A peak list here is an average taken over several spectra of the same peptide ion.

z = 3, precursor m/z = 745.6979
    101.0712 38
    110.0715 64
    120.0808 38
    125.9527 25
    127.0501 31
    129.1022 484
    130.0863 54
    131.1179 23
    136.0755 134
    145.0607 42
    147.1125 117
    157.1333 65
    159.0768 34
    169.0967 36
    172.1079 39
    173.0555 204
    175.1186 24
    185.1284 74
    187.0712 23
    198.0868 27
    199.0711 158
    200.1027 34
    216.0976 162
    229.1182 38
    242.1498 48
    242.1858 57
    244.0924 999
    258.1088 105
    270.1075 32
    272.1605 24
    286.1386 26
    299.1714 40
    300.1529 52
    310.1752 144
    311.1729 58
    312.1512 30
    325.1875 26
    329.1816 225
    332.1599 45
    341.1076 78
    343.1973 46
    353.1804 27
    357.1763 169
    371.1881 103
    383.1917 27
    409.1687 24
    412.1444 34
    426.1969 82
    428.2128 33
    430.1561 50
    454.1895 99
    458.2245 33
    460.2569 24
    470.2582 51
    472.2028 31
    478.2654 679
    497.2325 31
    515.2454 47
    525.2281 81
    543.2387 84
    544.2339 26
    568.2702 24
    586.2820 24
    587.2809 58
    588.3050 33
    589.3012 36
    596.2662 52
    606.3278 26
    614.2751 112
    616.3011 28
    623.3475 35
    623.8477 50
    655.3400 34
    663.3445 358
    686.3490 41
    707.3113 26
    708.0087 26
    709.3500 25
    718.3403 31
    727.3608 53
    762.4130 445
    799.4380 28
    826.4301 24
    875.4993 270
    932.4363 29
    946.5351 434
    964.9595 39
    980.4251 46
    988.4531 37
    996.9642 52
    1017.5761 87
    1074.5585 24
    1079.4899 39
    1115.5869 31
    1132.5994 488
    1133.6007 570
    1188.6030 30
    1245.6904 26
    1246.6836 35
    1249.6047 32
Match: LKEVM(ox)EYHN(deam)FQLVNYYK [strong]
Modified residues: oxidation on M5 and deamidation on N9 | Calculated monoisotopic mass: 2234.0718 Da | Bonds covered: 8 of 16 | From protein: Adenylosuccinate synthetase (purA, P0A7D4) | Location: 162-178 | Organism: Escherichia coli | Order not fixed by the main ion series: E3-N9, F10-Q11, N14-Y15
Fragment matches: 101.0712 = Imm-Q | 110.0715 = Imm-H | 120.0808 = Imm-F | 129.1022 = y1-H2O | 130.0863 = y1-NH3 | 136.0755 = Imm-Y | 147.1125 = y1 | 242.1858 = b2 | 310.1752 = y2 | 311.1729 = y2 M+1 | 587.2809 = y4 | 686.3490 = y5 | 708.0087 = y16^3 | 799.4380 = y6 | 988.4531 = y15-H2O^2 | 1074.5585 = y8

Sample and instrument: Material from Escherichia coli was analysed. MS/MS fragmentation: HCD.